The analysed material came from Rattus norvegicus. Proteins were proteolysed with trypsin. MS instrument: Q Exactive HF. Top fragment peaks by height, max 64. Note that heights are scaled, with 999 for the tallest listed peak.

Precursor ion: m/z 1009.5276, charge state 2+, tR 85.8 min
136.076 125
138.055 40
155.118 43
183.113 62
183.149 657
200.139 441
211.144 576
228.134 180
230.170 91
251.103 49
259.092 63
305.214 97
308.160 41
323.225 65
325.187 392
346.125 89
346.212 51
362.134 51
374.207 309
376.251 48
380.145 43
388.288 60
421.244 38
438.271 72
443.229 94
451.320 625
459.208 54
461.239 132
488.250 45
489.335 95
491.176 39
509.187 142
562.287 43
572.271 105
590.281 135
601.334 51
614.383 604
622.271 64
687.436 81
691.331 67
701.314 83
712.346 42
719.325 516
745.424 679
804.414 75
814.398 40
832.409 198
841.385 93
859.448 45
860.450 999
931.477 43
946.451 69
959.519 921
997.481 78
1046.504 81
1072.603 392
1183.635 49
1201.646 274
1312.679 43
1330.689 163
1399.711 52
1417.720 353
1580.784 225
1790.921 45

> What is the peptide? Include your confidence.
NLPIYSEEIVDMYK[+304.2071]
Confidence: 0.99

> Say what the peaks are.
immonium Y (136.076), int(LP-28) (183.149), a2 (200.139), int(LP) (211.144), b2 (228.134), int(YS) (251.103), int(EE) (259.092), cleaved tag (305.214), b3-17 (308.160), b3 (325.187), int(SEE) (346.125), int(YSE-18) (362.134), int(PIY) (374.207), int(YSE) (380.145), b4-17 (421.244), b4 (438.271), y1 (451.320), int(SEEI) (459.208), int(PIYS) (461.239), int(YSEE) (509.187), int(PIYSE) (590.281), b5 (601.334), y2 (614.383), int(PIYSEE) (719.325), y3 (745.424), y4 (860.450), b8 (946.451), y5 (959.519), y6 (1072.603), y7-18 (1183.635), y7 (1201.646), y8-18 (1312.679), y8 (1330.689), y9-18 (1399.711), y9 (1417.720), y10 (1580.784), y12 (1790.921)

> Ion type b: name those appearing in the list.
b2, b3, b4, b5 and b8.

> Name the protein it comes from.
Myosin-9 (Myh9, Q62812), residues 126 to 139.